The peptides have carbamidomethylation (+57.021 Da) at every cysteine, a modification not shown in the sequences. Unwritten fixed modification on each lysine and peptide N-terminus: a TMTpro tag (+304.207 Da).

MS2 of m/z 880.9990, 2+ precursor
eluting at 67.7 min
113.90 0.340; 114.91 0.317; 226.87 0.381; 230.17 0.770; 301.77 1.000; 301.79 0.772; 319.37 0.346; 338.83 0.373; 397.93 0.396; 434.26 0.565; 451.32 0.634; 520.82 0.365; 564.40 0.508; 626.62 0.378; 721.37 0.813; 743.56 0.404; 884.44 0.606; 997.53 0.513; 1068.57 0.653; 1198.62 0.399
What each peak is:
ion	m/z
y1 +K	451.32
y2 +L	564.40
y6(2+)	520.82
b1 +E	434.26
b4 +TGE	721.37
b5 +Y	884.44
b6 +I	997.53
b7 +A	1068.57
Call: ETGEYIAELK
ID confidence: almost certain
Calculated mass: 1759.9853 Da
Precursor error: -1.1 ppm
Share of listed intensity explained: 44%
Bonds covered: 7 of 9
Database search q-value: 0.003
Observed mass: 1759.983 Da

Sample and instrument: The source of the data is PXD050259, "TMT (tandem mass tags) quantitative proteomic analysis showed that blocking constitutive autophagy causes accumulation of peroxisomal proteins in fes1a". Material from Arabidopsis thaliana was analysed. Nine-day-old seedlings were lysed in SDT buffer, digested with trypsin by FASP, and 100 µg peptides per sample were TMT-labelled. The pooled peptides were fractionated and analysed by LC-MS/MS on a Q Exactive HF. Proteins were cut into peptides with trypsin. MS instrument: Q Exactive HF | fragmentation: HCD.